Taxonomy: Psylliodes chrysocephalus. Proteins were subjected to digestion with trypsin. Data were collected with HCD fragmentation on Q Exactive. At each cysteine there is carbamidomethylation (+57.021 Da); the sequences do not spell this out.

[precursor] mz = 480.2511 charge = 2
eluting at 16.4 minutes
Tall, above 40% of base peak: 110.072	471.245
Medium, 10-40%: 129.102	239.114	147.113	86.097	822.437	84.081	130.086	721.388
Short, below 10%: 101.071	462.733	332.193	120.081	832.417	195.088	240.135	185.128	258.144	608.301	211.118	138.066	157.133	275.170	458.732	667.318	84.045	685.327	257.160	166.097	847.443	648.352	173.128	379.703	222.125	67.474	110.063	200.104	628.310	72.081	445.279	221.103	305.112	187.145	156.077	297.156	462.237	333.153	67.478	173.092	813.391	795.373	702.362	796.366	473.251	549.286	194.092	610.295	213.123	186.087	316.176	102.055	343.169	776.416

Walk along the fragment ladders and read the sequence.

The neutral mass of the precursor (m/z 480.2511, 2+) is 958.488 Da.

y series, C-terminal end first, starting from the mass of water plus a proton (19.018):
y1 147.113: +128.095 = K
y2 275.170: +128.057 = Q
y3 332.193: +57.023 = G
y5 608.301: +276.108 = a gap that fits E + F (order open)
y6 721.388: +113.087 = L/I
y7 822.437: +101.049 = T
Step from the final y ion to the whole peptide (MH+): 137.06 = H

Stepping through the b ions from the N-terminus, beginning from a proton (1.007):
b2 239.114: +238.107 = a gap that fits H + T (order open)
b? 628.310: +389.196 = a gap that this step does not resolve
b? 685.327: +57.017 = G
b? 813.391: +128.064 = Q
Between the last b ion and the whole peptide (MH+ - H2O): 128.09 = K

Reading, N- to C-terminus: HTL(276.108 Da)GQK (unresolved stretches are given as masses). L stands for leucine or isoleucine, which have the same mass.

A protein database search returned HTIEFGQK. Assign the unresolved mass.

276.108 Da is EF, whose residues add up to 276.111.
The peptide's calculated mass is 958.487 Da.

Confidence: 99%
Annotation:
ion	m/z
Imm-H	110.072
p-H2O 2+	471.245
y1-H2O	129.102
b2	239.114
y1	147.113
Imm-L/I	86.097
y7	822.437
Imm-K-NH3	84.081
y1-NH3	130.086
y6	721.388
Imm-Q	101.071
y3	332.193
Imm-F	120.081
y4 2+	240.135
y2-NH3	258.144
y5	608.301
a2	211.118
y2	275.170
b6-H2O	667.318
Imm-E-H2O	84.045
b6	685.327
y2-H2O	257.160
b5	628.310
b2-H2O	221.103
y4-NH3	462.237
internal-FGQ	333.153
b7	813.391
b7-H2O	795.373
b7-NH3	796.366
b5-H2O	610.295
internal-GQ	186.087
Imm-E	102.055
b6 2+	343.169